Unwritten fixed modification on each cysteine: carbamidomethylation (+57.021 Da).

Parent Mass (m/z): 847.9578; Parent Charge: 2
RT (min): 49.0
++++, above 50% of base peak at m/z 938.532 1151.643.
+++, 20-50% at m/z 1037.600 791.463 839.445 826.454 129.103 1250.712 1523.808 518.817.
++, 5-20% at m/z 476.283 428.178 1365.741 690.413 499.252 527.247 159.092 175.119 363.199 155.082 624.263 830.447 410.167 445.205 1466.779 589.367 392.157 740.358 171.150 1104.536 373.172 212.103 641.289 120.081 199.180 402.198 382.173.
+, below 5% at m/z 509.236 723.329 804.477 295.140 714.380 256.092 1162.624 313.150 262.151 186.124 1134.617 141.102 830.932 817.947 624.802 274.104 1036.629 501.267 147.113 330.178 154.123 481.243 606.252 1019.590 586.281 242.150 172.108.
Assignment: (+43.01)-KGTDVNVFTTILTSR (90%)
PTMs: carbamylation on the N-terminus; Precursor error: +0.7 ppm; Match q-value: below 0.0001; Protein match: Annexin A1 (Anxa1, P10107); Protein positions: 214-228; Species: Mus musculus; Measured neutral mass: 1693.901 Da
Ions assigned: y8 = 938.532 | y10 = 1151.643 | y9 = 1037.600 | y7 = 791.463 | p-NH3 2+ = 839.445 | y11 = 1250.712 | y14 = 1523.808 | y4 = 476.283 | b4-NH3 = 428.178 | y12 = 1365.741 | y6 = 690.413 | b5-NH3 = 527.247 | y1 = 175.119 | y3 = 363.199 | b4 = 445.205 | y13 = 1466.779 | y5 = 589.367 | b7-NH3 = 740.358 | internal GTDV = 373.172 | b2-NH3 = 212.103 | b6-NH3 = 641.289 | immonium F = 120.081 | internal GTD-H2O = 256.092 | b3-NH3 = 313.150 | y2 = 262.151 | y10-NH3 = 1134.617 | internal GTD = 274.104 | b3 = 330.178 | y9-H2O = 1019.590 | b1 = 172.108

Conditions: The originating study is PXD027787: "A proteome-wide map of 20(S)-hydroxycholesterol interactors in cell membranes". The analysed material came from Mus musculus. Sample conditions: strain: NIH3T3; material: cell lysate; extract: biotinylated 20(S)-hydroxycholesterol probe pulldown. The protein sample was treated with trypsin for digestion. Peptide fragmentation: HCD.